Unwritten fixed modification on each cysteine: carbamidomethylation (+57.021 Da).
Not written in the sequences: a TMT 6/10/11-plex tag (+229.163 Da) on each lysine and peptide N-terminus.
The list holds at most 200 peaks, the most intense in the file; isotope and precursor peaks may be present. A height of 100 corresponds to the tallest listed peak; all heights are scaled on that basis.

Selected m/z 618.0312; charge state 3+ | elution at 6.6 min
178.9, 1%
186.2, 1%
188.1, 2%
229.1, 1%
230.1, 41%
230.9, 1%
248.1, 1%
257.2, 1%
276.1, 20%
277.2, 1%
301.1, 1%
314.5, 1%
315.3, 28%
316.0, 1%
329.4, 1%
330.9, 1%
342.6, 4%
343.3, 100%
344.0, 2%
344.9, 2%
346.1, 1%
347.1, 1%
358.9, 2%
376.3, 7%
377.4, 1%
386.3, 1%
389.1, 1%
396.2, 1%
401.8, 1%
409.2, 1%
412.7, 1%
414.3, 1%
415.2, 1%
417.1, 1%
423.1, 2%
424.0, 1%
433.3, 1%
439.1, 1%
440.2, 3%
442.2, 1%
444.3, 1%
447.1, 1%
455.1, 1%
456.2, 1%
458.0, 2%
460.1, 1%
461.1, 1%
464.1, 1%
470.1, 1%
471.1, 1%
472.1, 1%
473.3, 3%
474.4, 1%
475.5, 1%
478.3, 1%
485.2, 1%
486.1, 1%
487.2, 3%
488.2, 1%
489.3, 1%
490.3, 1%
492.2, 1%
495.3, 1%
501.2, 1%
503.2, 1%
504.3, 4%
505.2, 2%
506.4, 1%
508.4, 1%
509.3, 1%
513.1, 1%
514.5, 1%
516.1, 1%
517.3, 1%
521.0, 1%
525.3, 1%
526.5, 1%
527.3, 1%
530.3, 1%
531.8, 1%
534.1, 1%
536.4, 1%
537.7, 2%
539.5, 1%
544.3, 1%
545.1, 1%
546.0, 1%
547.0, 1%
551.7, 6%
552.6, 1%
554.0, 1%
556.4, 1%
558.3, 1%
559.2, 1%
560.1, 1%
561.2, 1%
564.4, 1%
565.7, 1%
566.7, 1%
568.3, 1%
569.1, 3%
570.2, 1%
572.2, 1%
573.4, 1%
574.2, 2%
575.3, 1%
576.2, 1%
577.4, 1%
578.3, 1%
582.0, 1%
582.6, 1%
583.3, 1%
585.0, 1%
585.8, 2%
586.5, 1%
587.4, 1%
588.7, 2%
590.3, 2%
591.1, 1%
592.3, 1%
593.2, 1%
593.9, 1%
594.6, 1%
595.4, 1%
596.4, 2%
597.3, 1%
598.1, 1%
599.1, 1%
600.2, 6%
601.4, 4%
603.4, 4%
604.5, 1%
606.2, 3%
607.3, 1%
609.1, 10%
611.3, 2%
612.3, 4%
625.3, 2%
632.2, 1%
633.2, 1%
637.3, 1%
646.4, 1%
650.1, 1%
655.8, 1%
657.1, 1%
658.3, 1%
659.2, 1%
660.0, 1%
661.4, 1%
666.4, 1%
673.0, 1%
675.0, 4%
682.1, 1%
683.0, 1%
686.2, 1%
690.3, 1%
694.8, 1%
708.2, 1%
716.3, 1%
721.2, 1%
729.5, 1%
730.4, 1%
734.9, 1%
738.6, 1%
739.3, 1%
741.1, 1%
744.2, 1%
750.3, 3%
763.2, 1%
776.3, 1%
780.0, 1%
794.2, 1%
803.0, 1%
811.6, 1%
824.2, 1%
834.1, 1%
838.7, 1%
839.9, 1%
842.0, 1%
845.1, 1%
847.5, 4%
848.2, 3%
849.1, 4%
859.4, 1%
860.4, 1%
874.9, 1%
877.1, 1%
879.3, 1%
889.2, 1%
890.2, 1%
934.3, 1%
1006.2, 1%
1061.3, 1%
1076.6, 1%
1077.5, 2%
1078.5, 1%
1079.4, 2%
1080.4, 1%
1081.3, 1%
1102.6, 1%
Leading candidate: KEEQEFVQK
Conf.: fairly high
Competing matches: n/a
Mods: only the fixed ones; Monoisotopic mass: 1851.0710 Da; Matched intensity: 10%; Bonds covered: 7 of 8; Protein match: Isoform 2 of STE20-like serine/threonine-protein kinase (SLK, Q9H2G2-2); Location: 927-935; Species: Homo sapiens; Order not fixed by the main ion series: K1-E2
Fragment annotation:
376.3: y(1) +K
603.4: y(3) +VQ
750.3: y(4) +F
440.2: y(5)++ +E
569.1: y(7)++ +EQ
358.9: b(2)++ +KE
423.1: b(3)++ +E
551.7: b(5)++ +QE
625.3: b(6)++ +F
675.0: b(7)++ +V
612.3: precursor-H2O+++
377.4: y(1) iso1
604.5: y(3) iso1

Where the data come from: The material is from Homo sapiens. Conditions of this sample: material: cells (streptavidin-enriched proximity-labeled proteins); genotype: doxycycline-inducible AT1R-APEX overexpression; extract: biotin-streptavidin enrichment; method: TMT multiplexed labeling, Orbitrap. Digestion enzyme: trypsin. Frag. method: CID. Fragment m/z values are accurate only to about 0.5.